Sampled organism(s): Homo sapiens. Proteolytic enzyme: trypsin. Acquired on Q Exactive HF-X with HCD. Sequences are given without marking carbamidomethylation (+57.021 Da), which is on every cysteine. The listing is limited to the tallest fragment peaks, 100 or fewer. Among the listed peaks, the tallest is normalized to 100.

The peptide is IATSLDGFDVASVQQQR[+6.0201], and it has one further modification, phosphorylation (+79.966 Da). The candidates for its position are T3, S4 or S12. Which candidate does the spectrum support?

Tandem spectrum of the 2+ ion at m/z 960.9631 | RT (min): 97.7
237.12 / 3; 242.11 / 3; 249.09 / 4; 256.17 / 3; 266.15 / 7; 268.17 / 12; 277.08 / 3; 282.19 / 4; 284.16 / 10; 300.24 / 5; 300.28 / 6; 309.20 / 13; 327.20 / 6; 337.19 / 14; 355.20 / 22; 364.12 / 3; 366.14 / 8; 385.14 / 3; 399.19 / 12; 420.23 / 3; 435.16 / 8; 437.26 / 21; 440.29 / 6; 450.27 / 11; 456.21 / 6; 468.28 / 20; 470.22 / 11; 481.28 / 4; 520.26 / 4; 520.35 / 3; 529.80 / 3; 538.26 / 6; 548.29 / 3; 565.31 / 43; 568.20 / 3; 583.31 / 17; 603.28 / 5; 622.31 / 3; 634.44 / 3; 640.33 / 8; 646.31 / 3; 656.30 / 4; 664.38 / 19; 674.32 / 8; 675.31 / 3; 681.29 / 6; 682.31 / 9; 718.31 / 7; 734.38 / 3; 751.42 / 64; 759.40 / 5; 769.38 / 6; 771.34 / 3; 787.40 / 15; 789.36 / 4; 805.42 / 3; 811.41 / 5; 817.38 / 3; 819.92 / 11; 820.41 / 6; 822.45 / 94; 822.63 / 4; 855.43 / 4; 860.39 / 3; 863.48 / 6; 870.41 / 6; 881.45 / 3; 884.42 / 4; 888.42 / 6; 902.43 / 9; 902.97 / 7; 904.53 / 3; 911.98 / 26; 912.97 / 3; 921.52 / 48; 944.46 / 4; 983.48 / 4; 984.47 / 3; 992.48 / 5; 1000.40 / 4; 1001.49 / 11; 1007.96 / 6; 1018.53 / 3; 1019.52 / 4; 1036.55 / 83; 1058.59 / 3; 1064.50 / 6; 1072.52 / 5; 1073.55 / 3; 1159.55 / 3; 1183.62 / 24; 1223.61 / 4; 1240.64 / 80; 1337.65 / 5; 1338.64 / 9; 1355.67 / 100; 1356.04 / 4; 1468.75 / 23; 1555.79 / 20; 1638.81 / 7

T3, not S4, is consistent with b3 at 366.14 and y14 at 1555.79. The site that agrees with y7 at 822.45, y9 at 1036.55 and y12 at 1355.67 is T3 and not S12. The site is T3, and the peptide is written IAT[+79.9663]SLDGFDVASVQQQR[+6.0201].

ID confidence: 95%
Peak annotations: b3-H3PO4 (268.17), y2 (309.20), b4-H3PO4 (355.20), b3 (366.14), y3-NH3 (420.23), b4-H2O (435.16), y3 (437.26), b5-H3PO4 (468.28), y4-NH3 (548.29), y4 (565.31), b6-H3PO4 (583.31), b7-H3PO4 (640.33), y5 (664.38), b6 (681.29), y6 (751.42), y14-H2O++ (769.38), b8-H3PO4 (787.40), y7-NH3 (805.42), y15-H3PO4++ (819.92), y7 (822.45), y16-H3PO4++ (855.43), y15-NH3++ (860.39), b9-H3PO4 (902.43), precursor-H3PO4++ (911.98), y8 (921.52), b9 (1000.40), b10-H3PO4 (1001.49), y9-H2O (1018.53), y9-NH3 (1019.52), y9 (1036.55), b11-H3PO4 (1072.52), y10 (1183.62), y11-NH3 (1223.61), y11 (1240.64), y12-H2O (1337.65), y12-NH3 (1338.64), y12 (1355.67), y13 (1468.75), y14 (1555.79), y15-H3PO4 (1638.81)